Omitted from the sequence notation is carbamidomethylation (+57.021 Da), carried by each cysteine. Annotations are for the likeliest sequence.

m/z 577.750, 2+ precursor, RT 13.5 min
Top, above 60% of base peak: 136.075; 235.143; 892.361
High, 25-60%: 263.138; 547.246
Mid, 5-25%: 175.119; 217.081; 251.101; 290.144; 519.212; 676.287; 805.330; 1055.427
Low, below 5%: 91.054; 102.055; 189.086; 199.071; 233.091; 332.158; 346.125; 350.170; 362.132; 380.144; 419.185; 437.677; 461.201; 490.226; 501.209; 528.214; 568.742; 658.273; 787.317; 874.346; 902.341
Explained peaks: y1+ = 175.119, y2+ = 290.144, y3+ = 419.185, y4+ = 490.226, y5+ = 547.246, y6+ = 676.287, y7+ = 805.330, y8+ = 892.361, y9+ = 1055.427, y9++ = 528.214, b2+ = 263.138, b3+ = 350.170, y6-H2O+ = 658.273, y7-H2O+ = 787.317, y8-H2O+ = 874.346, y8-H2O++ = 437.677, y9-H2O++ = 519.212, b3-H2O+ = 332.158, b4-H2O+ = 461.201, a2+ = 235.143, prec-H2O++ = 568.742, SE-CO internal = 189.086, SE-H2O internal = 199.071, SE internal = 217.081, YS-H2O internal = 233.091, YS internal = 251.101, SEE internal = 346.125, YSE-H2O internal = 362.132, YSE internal = 380.144, imm(E) = 102.055, imm(Y) = 136.075
Peptide: VYSEEGAEDR, probability 99%
Modified residues: none
Intensity explained: 99%
Species: Homo sapiens
Neutral mass: 1153.485 Da

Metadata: The sample is from Homo sapiens. Recorded for this sample: strain: K562; treatment: none (nuclear proteome); extract: nuclear extract, FASP digest; method: label-free, SAX fractionation; fraction: SAX pH 4. These are HCD spectra.